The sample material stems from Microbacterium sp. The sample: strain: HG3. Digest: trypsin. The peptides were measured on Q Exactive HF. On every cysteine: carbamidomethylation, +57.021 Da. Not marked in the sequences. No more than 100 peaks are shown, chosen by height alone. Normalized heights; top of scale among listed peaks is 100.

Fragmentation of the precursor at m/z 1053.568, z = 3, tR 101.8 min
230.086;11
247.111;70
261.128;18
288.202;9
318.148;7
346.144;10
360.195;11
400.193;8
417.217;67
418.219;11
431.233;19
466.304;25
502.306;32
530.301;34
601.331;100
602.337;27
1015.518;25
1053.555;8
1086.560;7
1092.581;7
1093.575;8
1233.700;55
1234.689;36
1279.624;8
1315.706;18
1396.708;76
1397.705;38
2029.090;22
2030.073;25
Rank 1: VM[Oxidation]LGIPAGLLSGLGRPVDPAAAAPTTDPSELR (prob. 90%)
Monoisotopic mass: 3157.6805 Da
Intensity explained: 69%
Bonds covered: 7 of 31
Neutral mass: 3157.682 Da
Residues the ladder does not order: V1-M2, P6-D18, P19-D27, P28-E30, L31-R32
Fragment assignments: y2 = 288.202; y5 = 601.331; y14 = 1396.708; b2 = 247.111; b3 = 360.195; b4 = 417.217; b5 = 530.301; b5-CH4SO = 466.304; a5 = 502.306; internal M[Oxidation]L = 261.128; internal M[Oxidation]LG = 318.148; internal M[Oxidation]LGI = 431.233; b4 M+1 = 418.219; y5 M+1 = 602.337; y14 M+1 = 1397.705